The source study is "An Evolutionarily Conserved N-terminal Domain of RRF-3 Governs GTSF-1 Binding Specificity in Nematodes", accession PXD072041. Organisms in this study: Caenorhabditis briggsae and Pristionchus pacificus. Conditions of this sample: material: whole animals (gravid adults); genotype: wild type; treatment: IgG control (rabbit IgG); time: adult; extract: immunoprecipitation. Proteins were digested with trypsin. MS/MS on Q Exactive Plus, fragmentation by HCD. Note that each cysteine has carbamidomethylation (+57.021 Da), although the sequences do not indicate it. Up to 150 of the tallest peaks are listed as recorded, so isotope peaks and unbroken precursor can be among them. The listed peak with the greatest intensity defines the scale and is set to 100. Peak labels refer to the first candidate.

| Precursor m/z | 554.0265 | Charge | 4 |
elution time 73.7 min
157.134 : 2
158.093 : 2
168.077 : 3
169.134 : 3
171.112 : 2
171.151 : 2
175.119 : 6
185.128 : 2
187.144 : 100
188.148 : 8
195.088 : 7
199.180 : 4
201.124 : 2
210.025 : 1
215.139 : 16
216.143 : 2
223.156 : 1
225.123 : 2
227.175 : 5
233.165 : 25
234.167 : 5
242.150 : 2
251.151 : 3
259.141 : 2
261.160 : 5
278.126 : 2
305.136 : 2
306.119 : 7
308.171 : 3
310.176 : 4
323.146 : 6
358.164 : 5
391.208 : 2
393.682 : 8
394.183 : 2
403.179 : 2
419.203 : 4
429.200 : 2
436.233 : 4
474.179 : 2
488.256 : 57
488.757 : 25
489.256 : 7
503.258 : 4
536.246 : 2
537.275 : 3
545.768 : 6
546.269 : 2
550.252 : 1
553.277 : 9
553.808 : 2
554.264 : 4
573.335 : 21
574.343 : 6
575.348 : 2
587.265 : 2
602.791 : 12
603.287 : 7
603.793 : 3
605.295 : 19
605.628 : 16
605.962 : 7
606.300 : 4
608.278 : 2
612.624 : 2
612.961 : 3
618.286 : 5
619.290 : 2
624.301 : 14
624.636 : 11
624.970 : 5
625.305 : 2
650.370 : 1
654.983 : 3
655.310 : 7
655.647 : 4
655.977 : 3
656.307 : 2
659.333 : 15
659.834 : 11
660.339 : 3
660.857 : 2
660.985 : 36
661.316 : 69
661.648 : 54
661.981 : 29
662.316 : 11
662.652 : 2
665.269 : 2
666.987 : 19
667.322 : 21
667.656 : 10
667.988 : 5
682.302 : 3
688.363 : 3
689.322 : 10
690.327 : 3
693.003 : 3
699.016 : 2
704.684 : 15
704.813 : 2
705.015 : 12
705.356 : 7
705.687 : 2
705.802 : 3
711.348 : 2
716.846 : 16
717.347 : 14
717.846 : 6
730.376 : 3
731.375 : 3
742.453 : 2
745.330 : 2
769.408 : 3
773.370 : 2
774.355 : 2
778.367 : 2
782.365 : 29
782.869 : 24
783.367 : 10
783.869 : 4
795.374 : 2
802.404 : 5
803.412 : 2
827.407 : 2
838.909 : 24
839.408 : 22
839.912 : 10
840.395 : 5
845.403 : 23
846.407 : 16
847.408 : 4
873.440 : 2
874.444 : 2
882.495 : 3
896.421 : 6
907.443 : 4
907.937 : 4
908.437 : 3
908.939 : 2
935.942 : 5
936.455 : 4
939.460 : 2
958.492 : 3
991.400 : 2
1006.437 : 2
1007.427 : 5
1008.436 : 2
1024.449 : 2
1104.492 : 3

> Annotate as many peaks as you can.
158.093 y1-17, 175.119 y1, 187.144 a2, 188.148 a2 isotope, 195.088 internal GH, 201.124 internal TV, 215.139 b2, 216.143 b2 isotope, 223.156 internal HL-28, 242.150 internal LQ, 251.151 internal HL, 259.141 y2-17, 308.171 internal GHL, 323.146 internal QGH, 391.208 b7^2+, 403.179 internal DMR, 436.233 internal LQGH, 488.256 y8^2+, 488.757 y8^2+ isotope, 489.256 y8^2+ 2nd isotope, 537.275 b5, 545.768 y9^2+, 546.269 y9^2+ isotope, 573.335 y5, 574.343 y5 isotope, 575.348 y5 2nd isotope, 602.791 y10^2+, 605.295 y15^3+, 605.628 y15^3+ isotope, 605.962 y15^3+ 2nd isotope, 606.300 y15^3+ 3rd isotope, 624.301 y16^3+, 624.636 y16^3+ isotope, 624.970 y16^3+ 2nd isotope, 625.305 y16^3+ 3rd isotope, 650.370 b6, 659.333 y11^2+, 659.834 y11^2+ isotope, 660.339 y11^2+ 2nd isotope, 666.987 y17^3+, 667.322 y17^3+ isotope, 667.656 y17^3+ 2nd isotope, 667.988 y17^3+ 3rd isotope, 688.363 y6, 704.684 y18^3+, 705.015 y18^3+ isotope, 716.846 y12^2+, 717.347 y12^2+ isotope, 717.846 y12^2+ 2nd isotope, 773.370 y13-18^2+, 782.365 y13^2+, 782.869 y13^2+ isotope, 783.367 y13^2+ 2nd isotope, 783.869 y13^2+ 3rd isotope, 838.909 y14^2+, 839.408 y14^2+ isotope, 839.912 y14^2+ 2nd isotope, 896.421 b8, 907.443 y15^2+, 907.937 y15^2+ isotope, 908.437 y15^2+ 2nd isotope, 908.939 y15^2+ 3rd isotope, 935.942 y16^2+

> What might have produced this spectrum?
TLQGHLMDLNDMRDPTVTR - confident, 99%

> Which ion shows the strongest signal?
At m/z 187.144: a2, corresponding to the first 2 residues (TL), charge 1+, minus CO.